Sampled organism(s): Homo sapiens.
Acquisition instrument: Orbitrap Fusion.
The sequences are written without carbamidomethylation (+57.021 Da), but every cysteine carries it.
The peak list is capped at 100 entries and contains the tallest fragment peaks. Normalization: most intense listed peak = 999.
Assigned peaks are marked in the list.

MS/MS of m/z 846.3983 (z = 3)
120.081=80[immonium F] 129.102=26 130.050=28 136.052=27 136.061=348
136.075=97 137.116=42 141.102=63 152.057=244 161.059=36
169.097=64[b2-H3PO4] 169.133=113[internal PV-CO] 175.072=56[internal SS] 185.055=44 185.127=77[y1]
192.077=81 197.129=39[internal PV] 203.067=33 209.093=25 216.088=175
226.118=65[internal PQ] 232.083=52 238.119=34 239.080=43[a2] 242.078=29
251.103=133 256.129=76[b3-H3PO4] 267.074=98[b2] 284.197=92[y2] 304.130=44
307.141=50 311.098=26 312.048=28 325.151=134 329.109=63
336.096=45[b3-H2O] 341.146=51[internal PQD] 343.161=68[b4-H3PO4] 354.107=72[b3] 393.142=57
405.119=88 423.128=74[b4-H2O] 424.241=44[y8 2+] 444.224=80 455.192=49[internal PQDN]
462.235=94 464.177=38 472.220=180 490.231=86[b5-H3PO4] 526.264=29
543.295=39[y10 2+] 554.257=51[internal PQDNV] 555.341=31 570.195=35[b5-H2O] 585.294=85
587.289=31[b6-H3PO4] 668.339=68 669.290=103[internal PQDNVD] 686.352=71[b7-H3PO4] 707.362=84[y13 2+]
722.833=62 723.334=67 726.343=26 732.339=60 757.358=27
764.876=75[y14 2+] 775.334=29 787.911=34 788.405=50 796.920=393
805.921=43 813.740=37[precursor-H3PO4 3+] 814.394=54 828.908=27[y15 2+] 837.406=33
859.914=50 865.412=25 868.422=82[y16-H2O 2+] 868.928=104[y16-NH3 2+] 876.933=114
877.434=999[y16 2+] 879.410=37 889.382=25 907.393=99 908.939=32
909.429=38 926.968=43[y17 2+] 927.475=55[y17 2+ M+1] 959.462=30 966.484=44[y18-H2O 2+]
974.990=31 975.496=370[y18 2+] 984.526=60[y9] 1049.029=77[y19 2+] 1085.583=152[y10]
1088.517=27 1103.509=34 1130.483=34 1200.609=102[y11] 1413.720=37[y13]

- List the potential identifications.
  S(+79.97)VSSFPVPQDNVDTHPGSGK(+8.01)EVR(+10.01)
Posterior probability: 95%